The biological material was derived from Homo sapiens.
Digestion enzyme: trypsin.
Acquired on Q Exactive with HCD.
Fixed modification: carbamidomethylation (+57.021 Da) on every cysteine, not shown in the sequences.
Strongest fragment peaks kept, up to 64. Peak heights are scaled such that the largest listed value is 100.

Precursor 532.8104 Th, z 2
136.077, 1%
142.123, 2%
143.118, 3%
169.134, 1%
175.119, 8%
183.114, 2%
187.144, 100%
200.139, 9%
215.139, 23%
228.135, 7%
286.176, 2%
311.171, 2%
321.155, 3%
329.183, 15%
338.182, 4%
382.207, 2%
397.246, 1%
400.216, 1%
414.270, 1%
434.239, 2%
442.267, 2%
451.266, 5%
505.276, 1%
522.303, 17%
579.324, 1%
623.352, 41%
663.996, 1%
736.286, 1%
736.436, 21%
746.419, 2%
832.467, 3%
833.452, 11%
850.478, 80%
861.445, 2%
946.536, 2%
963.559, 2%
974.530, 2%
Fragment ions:
y(1) 175.119
y(2) 338.182
y(7) 850.478
y(8) 963.559
b(2) 215.139
b(3) 286.176
y(2)-NH3 321.155
y(7)-H2O 832.467
y(7)-NH3 833.452
y(8)-NH3 946.536
a(2) 187.144
AEK-H2O internal 311.171
AEK internal 329.183
LAEK internal 442.267
imm Y 136.077
Sequence: TLALAEKYR
Posterior probability: 0.40
Alternative assignments: TQVLGKKM[Dioxidation]K (confidence 0.20)
Another sequence also explains some of the peaks.